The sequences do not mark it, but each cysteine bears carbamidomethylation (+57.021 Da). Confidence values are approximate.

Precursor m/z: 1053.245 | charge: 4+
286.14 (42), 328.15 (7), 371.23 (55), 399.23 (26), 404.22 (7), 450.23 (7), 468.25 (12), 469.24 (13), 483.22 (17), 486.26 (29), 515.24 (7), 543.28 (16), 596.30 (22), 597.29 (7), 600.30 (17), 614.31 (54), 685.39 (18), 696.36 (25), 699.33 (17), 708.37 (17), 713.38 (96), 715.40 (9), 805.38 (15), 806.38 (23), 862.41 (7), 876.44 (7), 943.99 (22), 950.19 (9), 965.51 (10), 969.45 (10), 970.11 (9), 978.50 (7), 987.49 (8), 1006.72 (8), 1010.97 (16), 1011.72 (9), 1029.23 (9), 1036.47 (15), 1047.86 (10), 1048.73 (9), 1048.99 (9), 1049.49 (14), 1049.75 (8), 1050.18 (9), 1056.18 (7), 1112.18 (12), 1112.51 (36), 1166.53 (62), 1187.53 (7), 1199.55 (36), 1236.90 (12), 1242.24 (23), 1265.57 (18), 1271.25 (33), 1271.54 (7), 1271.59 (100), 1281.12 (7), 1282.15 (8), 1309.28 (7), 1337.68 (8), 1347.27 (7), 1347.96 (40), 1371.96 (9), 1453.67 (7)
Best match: VADISQVYTQEAEMRPLGCCMILFGMDEEKGPMLYK [high]
Theoretical neutral mass: 4208.9423 Da
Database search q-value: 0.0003
Measured neutral mass: 4208.951 Da
Residues the ladder does not order: V1-A2, T9-F24, G25-E28, E29-K30, G31-K36
What each peak is: 708.37 [y6]; 965.51 [y8]; 699.33 [y12++]; 1112.18 [y28+++]; 1166.53 [y29+++]; 1199.55 [y30+++]; 1242.24 [y31+++]; 1271.25 [y32+++]; 1347.27 [y34+++]; 286.14 [b3]; 399.23 [b4]; 486.26 [b5]; 614.31 [b6]; 713.38 [b7]; 876.44 [b8]; 1187.53 [y20-H2O++]; 468.25 [b5-H2O]; 596.30 [b6-H2O]; 597.29 [b6-NH3]; 696.36 [b7-NH3]; 371.23 [a4]; 685.39 [a7]; 1048.73 [precursor-H2O++++]; 1048.99 [precursor-NH3++++]; 1112.51 [y28+++ 13C]; 1271.59 [y32+++ 13C]

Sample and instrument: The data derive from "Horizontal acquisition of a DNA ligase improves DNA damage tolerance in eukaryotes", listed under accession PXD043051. Taxon: Adineta vaga. Sample details: material: whole animal soluble protein extract. The digestion used trypsin. Spectra were acquired on timsTOF Pro.